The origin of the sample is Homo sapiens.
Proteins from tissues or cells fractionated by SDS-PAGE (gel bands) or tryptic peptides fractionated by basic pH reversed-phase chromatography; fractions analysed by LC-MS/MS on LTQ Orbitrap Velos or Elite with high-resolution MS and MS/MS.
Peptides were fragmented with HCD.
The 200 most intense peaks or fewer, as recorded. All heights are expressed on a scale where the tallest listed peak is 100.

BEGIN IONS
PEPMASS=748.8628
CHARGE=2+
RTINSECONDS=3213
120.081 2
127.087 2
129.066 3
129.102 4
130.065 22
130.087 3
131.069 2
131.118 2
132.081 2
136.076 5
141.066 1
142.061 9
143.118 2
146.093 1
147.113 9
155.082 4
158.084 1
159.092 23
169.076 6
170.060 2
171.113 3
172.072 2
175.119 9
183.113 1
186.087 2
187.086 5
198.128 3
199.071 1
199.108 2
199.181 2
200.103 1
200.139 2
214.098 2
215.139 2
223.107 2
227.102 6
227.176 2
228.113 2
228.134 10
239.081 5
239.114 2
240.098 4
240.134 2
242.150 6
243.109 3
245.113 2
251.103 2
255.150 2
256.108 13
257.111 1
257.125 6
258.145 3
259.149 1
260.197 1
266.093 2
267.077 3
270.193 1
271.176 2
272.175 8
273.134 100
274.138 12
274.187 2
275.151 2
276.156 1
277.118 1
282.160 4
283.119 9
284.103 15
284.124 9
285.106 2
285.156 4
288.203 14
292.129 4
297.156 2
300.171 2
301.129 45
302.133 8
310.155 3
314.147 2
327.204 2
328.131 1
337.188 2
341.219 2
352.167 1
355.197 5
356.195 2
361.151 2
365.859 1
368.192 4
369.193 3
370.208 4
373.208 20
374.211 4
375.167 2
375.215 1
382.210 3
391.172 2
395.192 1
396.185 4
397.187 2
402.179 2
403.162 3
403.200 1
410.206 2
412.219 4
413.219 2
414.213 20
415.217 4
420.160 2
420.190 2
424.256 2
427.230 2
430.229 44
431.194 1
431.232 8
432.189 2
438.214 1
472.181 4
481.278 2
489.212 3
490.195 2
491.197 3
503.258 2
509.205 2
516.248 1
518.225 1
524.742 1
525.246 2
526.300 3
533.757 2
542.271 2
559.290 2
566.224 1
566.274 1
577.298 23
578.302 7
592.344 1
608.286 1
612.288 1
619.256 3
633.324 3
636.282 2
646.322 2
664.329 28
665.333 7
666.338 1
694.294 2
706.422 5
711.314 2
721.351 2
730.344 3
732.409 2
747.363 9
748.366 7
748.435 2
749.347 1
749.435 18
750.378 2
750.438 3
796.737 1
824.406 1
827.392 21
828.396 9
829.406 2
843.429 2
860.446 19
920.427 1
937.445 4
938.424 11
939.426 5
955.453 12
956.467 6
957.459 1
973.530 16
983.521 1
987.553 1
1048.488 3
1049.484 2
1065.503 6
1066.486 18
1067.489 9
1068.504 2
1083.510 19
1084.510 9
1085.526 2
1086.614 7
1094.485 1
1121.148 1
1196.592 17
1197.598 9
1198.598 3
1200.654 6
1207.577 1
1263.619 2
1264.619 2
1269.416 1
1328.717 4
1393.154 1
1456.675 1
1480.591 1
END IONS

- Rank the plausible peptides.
  NWIQQYSFGPEK
Posterior probability: 99%

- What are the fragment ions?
  147.113 -> y1; 373.208 -> y3; 430.229 -> y4; 577.298 -> y5; 664.329 -> y6; 827.392 -> y7; 955.453 -> y8; 1083.510 -> y9; 1196.592 -> y10; 301.129 -> b2; 414.213 -> b3; 542.271 -> b4; 920.427 -> b7; 129.102 -> y1-H2O; 130.087 -> y1-NH3; 258.145 -> y2-H2O; 355.197 -> y3-H2O; 412.219 -> y4-H2O; 559.290 -> y5-H2O; 646.322 -> y6-H2O; 937.445 -> y8-H2O; 938.424 -> y8-NH3; 1065.503 -> y9-H2O; 1066.486 -> y9-NH3; 283.119 -> b2-H2O; 284.103 -> b2-NH3; 525.246 -> b4-NH3; 273.134 -> a2; 127.087 -> int GP-CO; 155.082 -> int GP; 199.108 -> int PE-CO; 223.107 -> int YS-CO; 227.102 -> int PE; 242.150 -> int IQ; 251.103 -> int YS; 257.125 -> int QQ; 272.175 -> int WI-CO; 284.124 -> int GPE; 292.129 -> int QY; 300.171 -> int WI; 370.208 -> int IQQ; 420.190 -> int QQY; 431.194 -> int FGPE; 120.081 -> imm. F; 136.076 -> imm. Y; 159.092 -> imm. W; 274.138 -> a2 isotope; 285.106 -> b2-NH3 isotope; 302.133 -> b2 isotope; 374.211 -> y3 isotope; 375.215 -> y3 2nd isotope; 413.219 -> y4-H2O isotope; 415.217 -> b3 isotope; 431.232 -> y4 isotope; 578.302 -> y5 isotope; 665.333 -> y6 isotope; 666.338 -> y6 2nd isotope; 828.396 -> y7 isotope; 829.406 -> y7 2nd isotope; 939.426 -> y8-NH3 isotope; 1067.489 -> y9-NH3 isotope; 1084.510 -> y9 isotope; 1197.598 -> y10 isotope; 1198.598 -> y10 2nd isotope

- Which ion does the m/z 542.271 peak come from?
  The ion b4 gives the peak at m/z 542.271; it corresponds to the first 4 residues (NWIQ), charge 1+.